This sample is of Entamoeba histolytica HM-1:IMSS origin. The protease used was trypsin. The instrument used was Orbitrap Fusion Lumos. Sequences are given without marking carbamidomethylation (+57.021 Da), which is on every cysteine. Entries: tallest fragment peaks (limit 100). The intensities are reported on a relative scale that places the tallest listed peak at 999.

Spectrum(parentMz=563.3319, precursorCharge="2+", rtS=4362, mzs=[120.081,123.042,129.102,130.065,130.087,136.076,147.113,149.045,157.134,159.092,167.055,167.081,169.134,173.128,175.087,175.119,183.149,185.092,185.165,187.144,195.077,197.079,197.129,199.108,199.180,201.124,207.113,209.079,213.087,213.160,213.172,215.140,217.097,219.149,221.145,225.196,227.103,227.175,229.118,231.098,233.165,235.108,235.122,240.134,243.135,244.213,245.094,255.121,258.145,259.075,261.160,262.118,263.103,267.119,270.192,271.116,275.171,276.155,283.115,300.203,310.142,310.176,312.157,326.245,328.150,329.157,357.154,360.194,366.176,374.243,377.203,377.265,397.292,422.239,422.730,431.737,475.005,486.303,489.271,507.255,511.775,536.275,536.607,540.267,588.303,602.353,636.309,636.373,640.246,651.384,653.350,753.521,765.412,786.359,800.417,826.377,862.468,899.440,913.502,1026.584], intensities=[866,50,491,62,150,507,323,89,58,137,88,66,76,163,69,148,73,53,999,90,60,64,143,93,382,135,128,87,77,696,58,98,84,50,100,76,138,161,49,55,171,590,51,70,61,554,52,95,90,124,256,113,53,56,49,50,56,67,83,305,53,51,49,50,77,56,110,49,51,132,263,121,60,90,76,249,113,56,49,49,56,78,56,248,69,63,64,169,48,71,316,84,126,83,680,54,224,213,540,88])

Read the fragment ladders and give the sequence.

Precursor at m/z 563.3319 and 2+, hence neutral mass 1124.649 Da.

Stepping through the y ions from the C-terminus, beginning from water plus a proton (19.018):
y1 147.113: +128.095 = K
y2 276.155: +129.042 = E
y3 377.203: +101.048 = T
y4 540.267: +163.064 = Y
y5 653.350: +113.083 = L/I
y6 800.417: +147.067 = F
y7 913.502: +113.085 = L/I
y8 1026.584: +113.082 = L/I
MH+ minus the last y ion: 99.07 = V

b ions, from the N-terminus, starting at a proton (1.007):
b2 213.160: +212.153 = a gap that may be L/I + V (this step gives no order)
b3 326.245: +113.085 = L/I

Peptide matched to the spectrum: VLIFLYTEK, computed mass 1124.648 Da. The mass differences alone cannot distinguish L from I.

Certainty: confident, 99%
Ion assignments:
mz,ion
185.17,a2
120.08,immonium F
213.16,b2
800.42,y6
913.50,y7
136.08,immonium Y
129.10,y1-H2O
147.11,y1
653.35,y5
377.20,y3
540.27,y4
130.09,y1-NH3
374.24,LIF internal
258.15,y2-H2O
1026.58,y8
276.16,y2
326.25,b3